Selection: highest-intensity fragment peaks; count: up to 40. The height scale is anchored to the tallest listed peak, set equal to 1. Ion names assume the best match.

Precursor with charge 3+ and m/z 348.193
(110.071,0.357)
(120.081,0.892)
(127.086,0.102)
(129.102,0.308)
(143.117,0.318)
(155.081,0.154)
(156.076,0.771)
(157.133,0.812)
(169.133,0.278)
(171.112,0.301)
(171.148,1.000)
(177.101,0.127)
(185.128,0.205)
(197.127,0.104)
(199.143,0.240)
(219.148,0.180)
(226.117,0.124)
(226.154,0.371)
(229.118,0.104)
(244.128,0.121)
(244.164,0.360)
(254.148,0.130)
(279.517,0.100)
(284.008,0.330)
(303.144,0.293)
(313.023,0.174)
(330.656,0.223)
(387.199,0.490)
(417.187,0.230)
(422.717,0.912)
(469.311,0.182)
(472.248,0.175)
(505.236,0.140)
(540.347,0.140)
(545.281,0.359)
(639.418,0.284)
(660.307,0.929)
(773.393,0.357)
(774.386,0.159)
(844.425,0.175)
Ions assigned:
y1 156.08
y2 303.14
y3 417.19
y4 545.28
y5 660.31
y5++ 330.66
y6 773.39
y6++ 387.20
y7 844.43
y7++ 422.72
y8++ 472.25
b2 199.14
a2 171.15
int. VA-CO 143.12
int. AL-CO 157.13
int. VA 171.11
int. AL 185.13
int. LD 229.12
int. DK 244.13
int. DKNF 505.24
imm H 110.07
imm F 120.08
Peptide candidates: {"VVALDKNFH": "near certain, 99%"}
Modified residues: none; Chemical formula: C48H75N13O13; Monoisotopic mass: 1041.5607 Da; Intensity explained: 72%; Measured neutral mass: 1041.557 Da; Residues the ladder does not order: none

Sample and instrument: The sample comes from Homo sapiens. Ion dissociation was performed by HCD.